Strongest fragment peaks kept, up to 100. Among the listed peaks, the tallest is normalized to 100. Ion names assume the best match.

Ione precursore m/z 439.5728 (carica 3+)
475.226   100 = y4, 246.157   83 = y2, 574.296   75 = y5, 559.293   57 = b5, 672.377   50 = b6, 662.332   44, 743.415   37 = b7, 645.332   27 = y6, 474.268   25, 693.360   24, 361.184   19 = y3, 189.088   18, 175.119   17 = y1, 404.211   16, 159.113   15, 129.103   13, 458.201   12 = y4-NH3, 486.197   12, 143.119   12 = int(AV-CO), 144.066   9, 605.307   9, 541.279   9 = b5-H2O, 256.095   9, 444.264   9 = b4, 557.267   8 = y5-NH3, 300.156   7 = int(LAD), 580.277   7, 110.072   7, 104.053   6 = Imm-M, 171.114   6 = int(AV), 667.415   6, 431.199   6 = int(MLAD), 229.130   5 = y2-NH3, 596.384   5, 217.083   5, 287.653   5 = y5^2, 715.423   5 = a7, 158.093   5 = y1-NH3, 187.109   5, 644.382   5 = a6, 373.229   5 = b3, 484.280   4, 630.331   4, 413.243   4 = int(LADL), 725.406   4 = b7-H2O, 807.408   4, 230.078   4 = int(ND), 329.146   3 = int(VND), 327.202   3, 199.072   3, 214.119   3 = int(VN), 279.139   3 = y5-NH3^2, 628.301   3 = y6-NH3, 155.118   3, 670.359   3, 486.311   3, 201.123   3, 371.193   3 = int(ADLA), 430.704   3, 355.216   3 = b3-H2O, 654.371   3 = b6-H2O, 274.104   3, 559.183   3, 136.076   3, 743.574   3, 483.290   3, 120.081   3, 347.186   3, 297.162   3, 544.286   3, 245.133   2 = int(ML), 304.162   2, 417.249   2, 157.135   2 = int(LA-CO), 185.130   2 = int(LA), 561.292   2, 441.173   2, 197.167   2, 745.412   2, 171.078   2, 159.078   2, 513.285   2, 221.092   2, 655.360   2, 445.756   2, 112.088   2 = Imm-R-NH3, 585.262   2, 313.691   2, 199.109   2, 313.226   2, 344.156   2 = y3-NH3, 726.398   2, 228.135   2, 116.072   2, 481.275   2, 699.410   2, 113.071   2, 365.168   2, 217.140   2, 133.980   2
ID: KMLADLAVNDAR
Match confidence: 0.99
Monoisotopic mass: 1315.6918 Da
Intensity explained: 65%
Backbone bonds with an ion: 9 of 11
Protein match: Large ribosomal subunit protein bL20 (rplT, A0A1M6F744)
Order not shown by the fragments: K1-L3

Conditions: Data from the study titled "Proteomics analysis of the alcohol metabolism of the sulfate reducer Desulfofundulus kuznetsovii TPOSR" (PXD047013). The sample was sourced from Desulfofundulus sp. TPOSR. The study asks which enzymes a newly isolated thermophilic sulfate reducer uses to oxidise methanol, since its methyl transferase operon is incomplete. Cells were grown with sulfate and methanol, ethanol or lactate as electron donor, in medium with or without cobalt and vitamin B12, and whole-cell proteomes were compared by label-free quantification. Recorded for this sample: strain: TPOSR (DSM 110707); genome: GCF_011393055.1; material: cells; treatment: lactate (20 mM) as electron donor; time: mid-exponential phase. Proteolytic enzyme: trypsin. Acquisition details: instrument Orbitrap Exploris 480, fragmentation HCD.